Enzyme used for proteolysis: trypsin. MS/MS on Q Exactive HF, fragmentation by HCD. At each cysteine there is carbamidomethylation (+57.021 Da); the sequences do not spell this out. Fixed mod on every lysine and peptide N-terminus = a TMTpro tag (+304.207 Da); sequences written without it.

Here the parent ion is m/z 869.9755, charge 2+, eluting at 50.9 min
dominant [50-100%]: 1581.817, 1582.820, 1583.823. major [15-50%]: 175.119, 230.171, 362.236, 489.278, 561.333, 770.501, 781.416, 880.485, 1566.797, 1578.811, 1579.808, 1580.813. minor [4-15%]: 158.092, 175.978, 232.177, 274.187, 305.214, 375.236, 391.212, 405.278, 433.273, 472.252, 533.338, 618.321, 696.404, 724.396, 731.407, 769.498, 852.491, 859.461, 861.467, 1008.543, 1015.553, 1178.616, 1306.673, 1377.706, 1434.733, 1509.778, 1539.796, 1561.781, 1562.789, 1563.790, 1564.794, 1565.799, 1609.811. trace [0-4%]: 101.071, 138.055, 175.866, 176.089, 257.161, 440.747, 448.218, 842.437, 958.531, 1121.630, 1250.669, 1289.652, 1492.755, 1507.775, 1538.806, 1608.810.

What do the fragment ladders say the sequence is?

Converting the precursor at m/z 869.9755 (2+) to neutral mass gives 1737.936 Da.

We read the y series from the C-terminus, starting from water plus a proton (19.018):
y1 175.119: +156.101 = R
y2 274.187: +99.068 = V
y3 375.236: +101.049 = T
y4 489.278: +114.042 = N
y5 618.321: +129.043 = E
y6 731.407: +113.086 = L/I
y7 859.461: +128.054 = Q
y8 958.531: +99.070 = V
y9 1015.553: +57.022 = G
y10 1178.616: +163.063 = Y
y11 1306.673: +128.057 = Q
y12 1377.706: +71.033 = A
Last y ion to whole peptide (MH+): 361.24 = G with the terminal +304.21

b ions read from the N-terminal end; the starting point is a proton (1.007):
b1 362.236: +361.229 = G with the terminal +304.21
b2 433.273: +71.037 = A
b3 561.333: +128.060 = Q
b4 724.396: +163.063 = Y
b5 781.416: +57.020 = G
b6 880.485: +99.069 = V
b7 1008.543: +128.058 = Q
b8 1121.630: +113.087 = L/I
b9 1250.669: +129.039 = E

With a calculated mass of 1737.933 Da, GAQYGVQLENTVR is the matched peptide. The mass differences alone cannot distinguish L from I.

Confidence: 0.99
Explained peaks: 175.119 (y1+); 274.187 (y2+); 375.236 (y3+); 489.278 (y4+); 618.321 (y5+); 731.407 (y6+); 859.461 (y7+); 958.531 (y8+); 1015.553 (y9+); 1178.616 (y10+); 1306.673 (y11+); 1377.706 (y12+); 362.236 (b1+); 433.273 (b2+); 561.333 (b3+); 724.396 (b4+); 781.416 (b5+); 880.485 (b6+); 1008.543 (b7+); 1121.630 (b8+); 1250.669 (b9+); 158.092 (y1-NH3+); 257.161 (y2-NH3+); 472.252 (y4-NH3+); 842.437 (y7-NH3+); 1289.652 (y11-NH3+); 405.278 (a2+); 533.338 (a3+); 696.404 (a4+); 852.491 (a6+); 861.467 (precursor-NH3++); 448.218 (internal-QYGV); 101.071 (imm(Q)); 305.214 (cleaved tag)